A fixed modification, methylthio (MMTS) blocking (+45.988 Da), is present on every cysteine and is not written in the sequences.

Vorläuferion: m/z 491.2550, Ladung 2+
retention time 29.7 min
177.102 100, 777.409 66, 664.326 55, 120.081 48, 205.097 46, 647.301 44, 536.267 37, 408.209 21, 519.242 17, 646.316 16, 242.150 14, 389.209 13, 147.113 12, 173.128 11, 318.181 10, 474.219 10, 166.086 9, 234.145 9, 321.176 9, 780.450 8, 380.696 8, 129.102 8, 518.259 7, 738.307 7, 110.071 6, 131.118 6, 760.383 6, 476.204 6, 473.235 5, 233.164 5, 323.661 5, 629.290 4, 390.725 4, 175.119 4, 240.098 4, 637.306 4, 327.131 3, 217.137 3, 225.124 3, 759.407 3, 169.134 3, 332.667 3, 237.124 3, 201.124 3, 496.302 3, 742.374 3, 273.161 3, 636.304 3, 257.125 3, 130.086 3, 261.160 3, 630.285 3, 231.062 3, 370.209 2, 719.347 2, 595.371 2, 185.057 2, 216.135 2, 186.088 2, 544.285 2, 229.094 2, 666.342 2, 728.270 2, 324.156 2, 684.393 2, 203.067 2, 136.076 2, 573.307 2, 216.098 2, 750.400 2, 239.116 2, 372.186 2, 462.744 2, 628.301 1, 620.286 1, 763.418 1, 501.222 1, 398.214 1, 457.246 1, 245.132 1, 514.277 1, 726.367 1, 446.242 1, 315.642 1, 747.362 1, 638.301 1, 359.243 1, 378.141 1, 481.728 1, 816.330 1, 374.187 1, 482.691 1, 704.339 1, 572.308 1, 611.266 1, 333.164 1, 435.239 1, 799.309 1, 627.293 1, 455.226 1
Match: GFLQQSSSK
Posterior probability: 0.99
Modified residues: none
Observed mass: 980.495 Da
Order taken from the database: none
Peak assignments:
mz,ion
177.102,a(2)
777.409,y(7)
664.326,y(6)
120.081,Imm-F
205.097,b(2)
647.301,y(6)-NH3
536.267,y(5)
408.209,y(4)
519.242,y(5)-NH3
646.316,y(6)-H2O
242.150,internal LQ
389.209,y(7)++
147.113,y(1)
318.181,b(3)
234.145,y(2)
321.176,y(3)
380.696,y(7)-NH3++
129.102,y(1)-H2O
518.259,y(5)-H2O
760.383,y(7)-NH3
233.164,internal FL-CO
323.661,y(6)-H2O++
759.407,y(7)-H2O
332.667,y(6)++
257.125,internal QQ
130.086,y(1)-NH3
261.160,internal FL
370.209,internal LQQ
216.135,y(2)-H2O
324.156,y(6)-NH3++
216.098,internal QS
462.744,y(8)++
446.242,b(4)

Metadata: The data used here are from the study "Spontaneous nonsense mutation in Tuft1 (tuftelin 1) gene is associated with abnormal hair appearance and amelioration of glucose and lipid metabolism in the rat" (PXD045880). The sample originates from Rattus norvegicus. Recorded for this sample: strain: BXH6 recombinant inbred; material: liver; genotype: wild type. Proteins were digested with trypsin. For these measurements the instrument was Orbitrap Exploris 480 and fragmentation was done by HCD.